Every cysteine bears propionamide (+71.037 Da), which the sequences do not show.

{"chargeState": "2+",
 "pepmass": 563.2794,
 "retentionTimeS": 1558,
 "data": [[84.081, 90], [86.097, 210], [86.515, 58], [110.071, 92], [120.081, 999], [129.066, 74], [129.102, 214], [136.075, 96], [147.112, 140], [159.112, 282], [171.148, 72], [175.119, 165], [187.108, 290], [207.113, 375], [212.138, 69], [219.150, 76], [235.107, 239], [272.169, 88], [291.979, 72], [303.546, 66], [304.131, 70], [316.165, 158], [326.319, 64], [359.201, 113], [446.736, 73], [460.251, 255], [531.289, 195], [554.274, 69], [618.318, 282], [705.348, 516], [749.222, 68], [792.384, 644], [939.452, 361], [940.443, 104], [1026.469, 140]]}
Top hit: VSFSSSATSPR
Confidence: 0.99
PTMs: none
Chemical formula: C47H76N14O18
Monoisotopic mass: 1124.5462 Da
Precursor error: -1.7 ppm
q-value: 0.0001
Source protein: Pleckstrin homology and RhoGEF domain containing G3 (PLEKHG3, A0A3Q1LML1)
Position in protein: 1140-1150
Measured neutral mass: 1124.544 Da
Stretches of unproven order: none
Peak assignments: imm F 120.081; a2 159.112; y1 175.119; b2 187.108; int SF-CO 207.113; int SF 235.107; y2 272.169; b3-H2O 316.165; y3 359.201; y4 460.251; y5 531.289; p-H2O 2+ 554.274; y6 618.318; y7 705.348; y8 792.384; y9 939.452; y10 1026.469

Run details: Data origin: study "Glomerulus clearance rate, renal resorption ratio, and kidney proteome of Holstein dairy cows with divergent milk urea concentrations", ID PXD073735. The specimen is from Bos taurus. Sample conditions: strain: German Holstein; material: kidney cortex and medulla; medium: total mixed ration, 15% crude protein. For digestion, trypsin was used. Analysis was carried out on Q Exactive HF.